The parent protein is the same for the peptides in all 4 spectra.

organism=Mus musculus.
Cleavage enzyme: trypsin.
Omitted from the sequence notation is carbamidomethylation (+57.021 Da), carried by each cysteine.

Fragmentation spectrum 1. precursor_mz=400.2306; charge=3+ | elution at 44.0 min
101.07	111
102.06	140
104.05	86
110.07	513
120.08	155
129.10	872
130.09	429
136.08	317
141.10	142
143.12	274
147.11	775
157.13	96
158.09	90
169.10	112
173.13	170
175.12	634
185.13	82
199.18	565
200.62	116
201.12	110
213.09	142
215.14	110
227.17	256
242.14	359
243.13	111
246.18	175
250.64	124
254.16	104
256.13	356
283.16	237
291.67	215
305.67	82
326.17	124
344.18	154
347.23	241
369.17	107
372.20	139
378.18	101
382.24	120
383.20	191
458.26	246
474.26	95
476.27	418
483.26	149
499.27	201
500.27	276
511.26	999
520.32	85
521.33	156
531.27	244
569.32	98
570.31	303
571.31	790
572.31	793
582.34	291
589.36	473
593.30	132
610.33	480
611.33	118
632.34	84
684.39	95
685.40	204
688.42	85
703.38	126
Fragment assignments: b4 (511.26), y1-H2O (129.10), y1 (147.11), b5 (610.33), y5 (589.36), y1-NH3 (130.09), y4 (476.27), b4^2 (256.13), a5 (582.34), y4-H2O (458.26), y3 (347.23), b3 (383.20), y2 (246.18), internal LET (344.18), E immonium (102.06), b5-NH3 (593.30), internal LET-H2O (326.17), Q immonium (101.07), b2 (254.16), y6 (688.42), b5^2 (305.67)
Shortlist: {"PREQVLETVK": "confident"}

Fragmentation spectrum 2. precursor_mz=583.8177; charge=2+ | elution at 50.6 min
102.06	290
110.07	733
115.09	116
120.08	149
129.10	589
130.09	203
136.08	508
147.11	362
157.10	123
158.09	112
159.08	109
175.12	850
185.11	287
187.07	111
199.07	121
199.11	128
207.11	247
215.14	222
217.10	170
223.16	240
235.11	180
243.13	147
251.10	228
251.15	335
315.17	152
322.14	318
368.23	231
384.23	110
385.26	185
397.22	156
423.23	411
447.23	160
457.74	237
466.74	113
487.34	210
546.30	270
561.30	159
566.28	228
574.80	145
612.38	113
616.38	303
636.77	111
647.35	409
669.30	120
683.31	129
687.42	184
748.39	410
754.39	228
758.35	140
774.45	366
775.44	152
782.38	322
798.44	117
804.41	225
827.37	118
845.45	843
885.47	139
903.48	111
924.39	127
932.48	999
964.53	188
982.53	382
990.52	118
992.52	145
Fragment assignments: y1 (175.12), y9 (982.53), b7 (782.38), E immonium (102.06), b1 (185.11), y3-NH3 (368.23), a7 (754.39), y9-H2O (964.53), y3 (385.26), b9 (992.52), precursor-H2O^2 (574.80), y8 (885.47), b6 (683.31), y7 (798.44), y5 (612.38), y1-NH3 (158.09)
Shortlist: {"(fo)-RPSGEQVPIR": "probable"}

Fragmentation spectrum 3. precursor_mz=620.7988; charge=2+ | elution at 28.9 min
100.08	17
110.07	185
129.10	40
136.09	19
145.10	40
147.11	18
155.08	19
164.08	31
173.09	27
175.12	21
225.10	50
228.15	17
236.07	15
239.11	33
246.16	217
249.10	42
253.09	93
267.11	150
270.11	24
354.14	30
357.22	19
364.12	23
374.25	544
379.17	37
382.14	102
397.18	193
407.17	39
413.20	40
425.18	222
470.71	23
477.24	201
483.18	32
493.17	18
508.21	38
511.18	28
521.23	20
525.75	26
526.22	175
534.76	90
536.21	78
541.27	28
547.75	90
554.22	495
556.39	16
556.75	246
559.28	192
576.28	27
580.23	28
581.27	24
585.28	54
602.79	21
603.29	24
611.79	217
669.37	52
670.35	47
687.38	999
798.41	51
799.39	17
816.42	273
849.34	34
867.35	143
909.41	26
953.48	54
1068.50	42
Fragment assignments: y6 (687.38), y3 (374.25), b5 (554.22), y7 (816.42), b4 (425.18), precursor-H2O^2 (611.79), y8^2 (477.24), a4 (397.18), H immonium (110.07), a5 (526.22), internal HE (267.11), b8 (867.35), internal DHE (382.14), internal DH (253.09), b10^2 (547.75), y9^2 (534.76), b5-H2O (536.21), y10^2 (585.28), y8 (953.48), y6-H2O (669.37), y7-H2O (798.41), internal DH-CO (225.10), y6-NH3 (670.35), internal HE-H2O (249.10), y9 (1068.50), y1-H2O (129.10), a2 (145.10), b4-H2O (407.17), b8-H2O (849.34), internal HE-CO (239.11), internal TDHE (483.18), internal TDH (354.14), internal PTDAR (541.27), b2 (173.09), y10-H2O^2 (576.28), y9-H2O^2 (525.75), b3-H2O (270.11), internal DHE-H2O (364.12), y3-NH3 (357.22), b2-H2O (155.08), y1 (147.11), y7-NH3 (799.39), internal AR (228.15)
Shortlist: {"ATDHEPTDARK": "confident"}

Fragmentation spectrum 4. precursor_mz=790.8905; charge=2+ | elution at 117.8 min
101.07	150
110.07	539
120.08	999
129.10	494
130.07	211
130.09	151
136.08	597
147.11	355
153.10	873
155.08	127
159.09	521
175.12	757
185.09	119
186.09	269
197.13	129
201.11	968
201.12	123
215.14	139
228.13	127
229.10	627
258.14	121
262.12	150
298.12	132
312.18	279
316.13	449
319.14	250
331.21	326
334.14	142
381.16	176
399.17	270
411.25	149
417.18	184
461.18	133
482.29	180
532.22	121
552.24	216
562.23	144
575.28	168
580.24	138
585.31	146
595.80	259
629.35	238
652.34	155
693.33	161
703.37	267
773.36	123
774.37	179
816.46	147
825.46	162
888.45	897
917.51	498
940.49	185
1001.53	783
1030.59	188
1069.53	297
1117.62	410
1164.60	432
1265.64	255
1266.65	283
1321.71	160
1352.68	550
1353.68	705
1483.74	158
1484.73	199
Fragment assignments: F immonium (120.08), a2 (201.11), y7 (888.45), y8 (1001.53), y1 (175.12), y11 iso1 (1353.68), b2 (229.10), Y immonium (136.08), y11 (1352.68), H immonium (110.07), b3 (316.13), y9 (1164.60), y10 iso1 (1266.65), y2 (312.18), b4-H2O (399.17), y10 (1265.64), y5 (629.35), b4 (417.18), y4 (482.29), b6 (693.33), y3 (411.25), b5-H2O (562.23), b5 (580.24), b3-H2O (298.12)
Shortlist: {"PMSTYLVCFAVHR": "confident"}

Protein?
Glutamyl aminopeptidase (Enpep, P16406).

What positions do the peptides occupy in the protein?
RPSGEQVPIR (141-150), ATDHEPTDARK (211-221), PMSTYLVCFAVHR (273-285), PREQVLETVK (915-924).

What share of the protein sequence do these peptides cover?
5% (44 of 945 residues).